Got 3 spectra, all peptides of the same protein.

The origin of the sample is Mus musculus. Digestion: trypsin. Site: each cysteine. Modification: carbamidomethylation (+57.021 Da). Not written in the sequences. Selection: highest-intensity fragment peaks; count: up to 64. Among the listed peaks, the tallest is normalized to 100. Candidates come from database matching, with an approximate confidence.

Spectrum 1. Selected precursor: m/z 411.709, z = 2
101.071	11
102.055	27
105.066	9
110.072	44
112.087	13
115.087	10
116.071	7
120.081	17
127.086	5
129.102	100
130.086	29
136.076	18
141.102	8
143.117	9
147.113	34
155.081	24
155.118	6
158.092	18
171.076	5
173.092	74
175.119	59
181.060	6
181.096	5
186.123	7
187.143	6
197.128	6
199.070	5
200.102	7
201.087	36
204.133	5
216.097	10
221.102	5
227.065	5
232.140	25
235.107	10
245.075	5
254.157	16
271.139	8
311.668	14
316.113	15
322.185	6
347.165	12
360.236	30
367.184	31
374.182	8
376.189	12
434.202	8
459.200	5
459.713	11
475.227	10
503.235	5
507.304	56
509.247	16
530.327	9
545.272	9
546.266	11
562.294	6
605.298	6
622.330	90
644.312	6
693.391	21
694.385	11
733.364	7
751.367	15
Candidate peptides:
1) AEDFGKR: very high, 99%
Fragment ions:
102.055 E immonium
112.087 R-17 immonium
120.081 F immonium
158.092 y_1-17
173.092 a_2
175.119 y_1
186.123 int. GK
201.087 b_2
227.065 int. ED-18
245.075 int. ED
254.157 y_4(2+)
311.668 y_5(2+)
316.113 b_3
360.236 y_3
367.184 y_6-18(2+)
376.189 y_6(2+)
507.304 y_4
605.298 y_5-17
622.330 y_5
733.364 y_6-18
751.367 y_6

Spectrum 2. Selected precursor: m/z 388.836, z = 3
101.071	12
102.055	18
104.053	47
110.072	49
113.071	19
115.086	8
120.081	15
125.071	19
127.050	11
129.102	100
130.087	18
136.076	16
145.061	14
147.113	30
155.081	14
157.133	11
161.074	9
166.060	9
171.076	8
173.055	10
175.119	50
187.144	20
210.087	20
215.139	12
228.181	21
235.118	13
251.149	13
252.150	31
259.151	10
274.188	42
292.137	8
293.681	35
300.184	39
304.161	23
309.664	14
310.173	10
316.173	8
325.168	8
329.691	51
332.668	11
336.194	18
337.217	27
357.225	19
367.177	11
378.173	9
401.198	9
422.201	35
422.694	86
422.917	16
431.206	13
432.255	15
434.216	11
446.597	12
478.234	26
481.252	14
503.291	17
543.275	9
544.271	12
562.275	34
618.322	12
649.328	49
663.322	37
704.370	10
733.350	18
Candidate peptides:
1) DGMQDDAKER: very high, 99%
Fragment ions:
101.071 Q immonium
102.055 E immonium
104.053 M immonium
145.061 a_2
173.055 b_2
175.119 y_1
252.150 y_4(2+)
304.161 y_2
309.664 y_5(2+)
367.177 y_6(2+)
422.201 y_7-18(2+)
422.694 y_7-17(2+)
431.206 y_7(2+)
432.255 y_3
503.291 y_4
618.322 y_5
733.350 y_6

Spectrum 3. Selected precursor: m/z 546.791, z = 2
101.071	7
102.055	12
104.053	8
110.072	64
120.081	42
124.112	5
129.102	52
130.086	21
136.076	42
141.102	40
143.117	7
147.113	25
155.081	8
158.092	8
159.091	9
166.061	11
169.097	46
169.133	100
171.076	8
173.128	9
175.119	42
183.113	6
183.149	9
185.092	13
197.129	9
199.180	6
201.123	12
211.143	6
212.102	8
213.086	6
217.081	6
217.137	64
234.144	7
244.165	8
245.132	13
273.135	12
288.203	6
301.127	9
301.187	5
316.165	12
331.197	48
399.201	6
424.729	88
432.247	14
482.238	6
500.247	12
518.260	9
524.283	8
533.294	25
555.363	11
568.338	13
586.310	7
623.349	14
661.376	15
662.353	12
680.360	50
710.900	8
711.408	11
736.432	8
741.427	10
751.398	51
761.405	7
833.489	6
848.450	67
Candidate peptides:
1) LMPAFTTPSK: very high, 99%
Fragment ions:
104.053 M immonium
120.081 F immonium
129.102 y_1-18
130.086 y_1-17
141.102 int. PA-28
147.113 y_1
169.097 int. PA
185.092 int. PS
217.137 a_2
234.144 y_2
245.132 b_2
316.165 int. PAF
331.197 y_3
424.729 y_8(2+)
432.247 y_4
518.260 int. PAFTT
533.294 y_5
662.353 y_6-18
680.360 y_6
751.398 y_7
848.450 y_8

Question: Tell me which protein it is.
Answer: Endoplasmic reticulum mannosyl-oligosaccharide 1,2-alpha-mannosidase (Man1b1, A2AJ15).

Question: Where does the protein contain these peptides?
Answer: DGMQDDAKER (138-147), AEDFGKR (314-320), LMPAFTTPSK (321-330).

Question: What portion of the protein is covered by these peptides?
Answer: 27 of its 658 residues (4%).